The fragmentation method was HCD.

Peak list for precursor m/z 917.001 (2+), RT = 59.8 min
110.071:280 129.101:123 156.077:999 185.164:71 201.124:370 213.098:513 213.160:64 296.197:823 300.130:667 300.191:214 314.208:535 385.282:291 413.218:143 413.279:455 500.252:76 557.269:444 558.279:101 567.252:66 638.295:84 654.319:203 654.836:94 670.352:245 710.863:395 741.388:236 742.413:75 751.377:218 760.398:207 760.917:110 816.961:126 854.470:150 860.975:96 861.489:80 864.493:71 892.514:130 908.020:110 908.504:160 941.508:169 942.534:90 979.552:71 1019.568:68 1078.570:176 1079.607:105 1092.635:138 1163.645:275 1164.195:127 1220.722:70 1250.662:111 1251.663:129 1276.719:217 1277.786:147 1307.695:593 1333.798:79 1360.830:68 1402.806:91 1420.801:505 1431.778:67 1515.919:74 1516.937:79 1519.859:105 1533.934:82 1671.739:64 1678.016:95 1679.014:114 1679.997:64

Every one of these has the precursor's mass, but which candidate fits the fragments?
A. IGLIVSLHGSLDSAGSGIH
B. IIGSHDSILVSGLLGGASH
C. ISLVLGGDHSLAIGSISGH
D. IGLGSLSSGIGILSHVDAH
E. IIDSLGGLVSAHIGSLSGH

C, ISLVLGGDHSLAIGSISGH.

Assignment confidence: 99%
Annotation:
ion	m/z
y1	156.08
y2	213.10
y3	300.13
y4	413.22
y5	500.25
y6	557.27
y7	670.35
y8	741.39
y9	854.47
y10	941.51
y11	1078.57
y14^2+	654.32
y15^2+	710.86
y16^2+	760.40
b2	201.12
b3	314.21
b4	413.28
b12	1163.65
b13	1276.72
b3-H2O	296.20
a4	385.28
internal LV-CO	185.16
internal LV	213.16
internal SLV	300.19
immonium H	110.07